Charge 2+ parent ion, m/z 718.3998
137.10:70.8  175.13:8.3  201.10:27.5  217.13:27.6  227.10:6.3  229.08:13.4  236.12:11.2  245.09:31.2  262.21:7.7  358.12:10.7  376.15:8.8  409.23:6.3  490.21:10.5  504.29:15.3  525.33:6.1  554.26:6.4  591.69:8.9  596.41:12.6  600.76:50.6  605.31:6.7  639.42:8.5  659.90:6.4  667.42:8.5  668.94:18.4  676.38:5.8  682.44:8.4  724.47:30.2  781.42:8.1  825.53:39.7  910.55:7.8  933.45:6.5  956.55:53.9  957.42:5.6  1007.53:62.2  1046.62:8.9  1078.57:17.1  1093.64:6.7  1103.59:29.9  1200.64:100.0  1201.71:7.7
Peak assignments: y11 (1200.64), y1-H2O (137.10), y9 (956.55), y11^2+ (600.76), y8 (825.53), y7 (724.47), y10 (1103.59), y12^2+ (668.94), y5 (596.41), b2 (236.12), y6 (667.42), y11 isotope (1201.71), y12-H2O^2+ (659.90), y4 (525.33), y9 isotope (957.42)
Suggested sequence: VK(+8)PFMTGAAEQIK(+8)
Est. probability: 0.99
Elemental formula: C52[13C]12H106N12[15N]4O18S
Intensity explained: 57%
Cleavages seen: 9 of 12
Stretches of unproven order: E10-K13

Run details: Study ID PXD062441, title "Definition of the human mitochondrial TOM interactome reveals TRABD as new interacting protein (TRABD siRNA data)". Biological source: Homo sapiens. Experimental condition: strain: HEK293 Flp-In T-REx; material: whole cell lysate; medium: SILAC DMEM high glucose with 10% dialyzed FBS; time: 72 h after siRNA transfection; silac mix: TRABD siRNA versus non-targeting siRNA. Proteolysis: trypsin. Instrument: Orbitrap Ascend; fragmentation: HCD. Fragment m/z values are accurate only to about 0.5.